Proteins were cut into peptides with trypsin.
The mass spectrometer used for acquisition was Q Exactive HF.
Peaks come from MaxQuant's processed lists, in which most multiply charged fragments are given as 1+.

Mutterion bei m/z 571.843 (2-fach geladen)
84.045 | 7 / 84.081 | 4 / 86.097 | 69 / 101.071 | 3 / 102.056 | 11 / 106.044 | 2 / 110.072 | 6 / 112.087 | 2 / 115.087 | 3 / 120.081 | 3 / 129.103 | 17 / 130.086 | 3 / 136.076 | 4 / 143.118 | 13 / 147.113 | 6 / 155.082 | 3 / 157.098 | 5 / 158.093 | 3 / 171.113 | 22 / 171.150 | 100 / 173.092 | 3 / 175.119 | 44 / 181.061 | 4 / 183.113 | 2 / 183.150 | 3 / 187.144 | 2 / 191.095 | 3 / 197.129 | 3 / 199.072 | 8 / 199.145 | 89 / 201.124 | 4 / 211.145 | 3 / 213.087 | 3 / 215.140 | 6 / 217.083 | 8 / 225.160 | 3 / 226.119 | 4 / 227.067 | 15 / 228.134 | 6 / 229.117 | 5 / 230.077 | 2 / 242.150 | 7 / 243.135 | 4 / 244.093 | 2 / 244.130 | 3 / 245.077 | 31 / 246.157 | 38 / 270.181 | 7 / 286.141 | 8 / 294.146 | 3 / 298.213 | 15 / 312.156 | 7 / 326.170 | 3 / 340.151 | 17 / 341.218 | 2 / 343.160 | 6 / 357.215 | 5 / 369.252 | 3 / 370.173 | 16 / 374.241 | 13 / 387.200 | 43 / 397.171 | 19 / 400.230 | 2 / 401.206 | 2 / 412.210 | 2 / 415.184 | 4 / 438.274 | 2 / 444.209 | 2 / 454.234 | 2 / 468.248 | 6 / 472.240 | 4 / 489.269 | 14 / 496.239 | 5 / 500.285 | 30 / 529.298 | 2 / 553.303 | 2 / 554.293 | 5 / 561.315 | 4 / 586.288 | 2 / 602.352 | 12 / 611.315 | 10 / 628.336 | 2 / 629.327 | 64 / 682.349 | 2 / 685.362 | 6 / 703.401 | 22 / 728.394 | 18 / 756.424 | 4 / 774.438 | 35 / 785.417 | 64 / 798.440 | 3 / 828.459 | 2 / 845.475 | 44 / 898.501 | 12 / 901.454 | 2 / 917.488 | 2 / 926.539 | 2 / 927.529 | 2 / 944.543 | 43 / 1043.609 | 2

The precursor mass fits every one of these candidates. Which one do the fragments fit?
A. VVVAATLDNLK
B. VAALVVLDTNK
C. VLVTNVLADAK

VVVAATLDNLK, option A. Matched b and y ions by option: 12 for A, 4 for B and 2 for C.

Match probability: 0.99
Interpreted peaks: 171.150: a2, 199.145: b2, 86.097: immonium L/I, 845.475: y8, 944.543: y9, 774.438: y7, 171.113: int(VA), 703.401: y6, 129.103: y1-H2O, 298.213: b3, 489.269: y4, 374.241: y3, 143.118: int(VA-CO), 602.352: y5, 242.150: int(VAA), 270.181: int(VVA), 147.113: y1, 215.140: int(TL), 343.160: int(LDN), 228.134: int(NL), 229.117: int(LD), 357.215: y3-NH3, 472.240: y4-NH3, 756.424: y7-H2O, 84.081: immonium K-NH3, 201.124: int(LD-CO), 226.119: int(AAT-H2O), 197.129: int(TL-H2O), 130.086: y1-NH3, 369.252: b4, 244.130: int(AAT), 155.082: int(AT-H2O), 173.092: int(AT), 230.077: int(DN), 187.144: int(TL-CO), 341.218: int(VVAA), 401.206: int(ATLD), 444.209: int(TLDN), 926.539: y9-H2O, 1043.609: y10